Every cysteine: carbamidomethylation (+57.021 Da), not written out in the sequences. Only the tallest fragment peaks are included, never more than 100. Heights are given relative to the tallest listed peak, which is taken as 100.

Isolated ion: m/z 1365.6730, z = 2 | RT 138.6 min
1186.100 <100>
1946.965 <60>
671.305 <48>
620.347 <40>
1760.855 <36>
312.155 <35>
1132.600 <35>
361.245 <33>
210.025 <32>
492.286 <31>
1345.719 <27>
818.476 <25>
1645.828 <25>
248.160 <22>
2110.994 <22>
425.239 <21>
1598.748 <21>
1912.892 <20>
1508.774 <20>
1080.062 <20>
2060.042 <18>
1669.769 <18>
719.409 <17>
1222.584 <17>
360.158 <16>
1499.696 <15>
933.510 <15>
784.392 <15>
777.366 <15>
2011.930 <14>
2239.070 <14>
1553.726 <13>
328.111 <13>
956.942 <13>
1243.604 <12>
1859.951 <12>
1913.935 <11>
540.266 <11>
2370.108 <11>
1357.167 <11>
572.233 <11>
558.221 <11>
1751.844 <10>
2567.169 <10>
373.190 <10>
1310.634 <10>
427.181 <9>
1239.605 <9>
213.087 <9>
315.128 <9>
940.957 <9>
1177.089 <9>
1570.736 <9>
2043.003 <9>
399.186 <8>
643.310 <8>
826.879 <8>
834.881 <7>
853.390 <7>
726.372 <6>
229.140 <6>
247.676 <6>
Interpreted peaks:
y2	248.160
y3	361.245
y4	492.286
y5	620.347
y6	719.409
y7	818.476
y8	933.510
y10	1132.600
y12	1345.719
y13	1508.774
y14	1645.828
y15	1760.855
y16	1859.951
y17	1946.965
y18	2060.042
y19^2	1080.062
y21^2	1186.100
y22^2	1243.604
b3	360.158
b5	572.233
b6	671.305
b7	784.392
b11	1222.584
b13	1499.696
b14	1598.748
b15	1669.769
b17	1912.892
b17^2	956.942
b18	2011.930
b19	2110.994
b20	2239.070
b21	2370.108
y18-NH3	2043.003
y21-H2O^2	1177.089
b15-NH3^2	826.879
b23-NH3	2567.169
a6	643.310
prec-NH3^2	1357.167
int(DP)	213.087
int(PDV)	312.155
int(AQD)	315.128
int(DPD)	328.111
int(QML)	373.190
int(PDVI)	425.239
int(DPDV)	427.181
Potential peptides:
* IMDPDVISVDHYNVAQDVVQMLTK - firm, 99%
Modified residues: none; Molecular formula: C119H192N30O39S2; Precursor mass error: -3.3 ppm; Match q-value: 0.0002; Observed mass: 2729.331 Da; Order not fixed by the main ion series: I1-M2, P4-D5, T23-K24

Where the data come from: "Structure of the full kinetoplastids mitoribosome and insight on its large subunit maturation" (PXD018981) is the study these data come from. The study covers Leishmania tarentolae and Trypanosoma cruzi cruzi. The peptides come from proteins digested with trypsin. The data come from Q Exactive.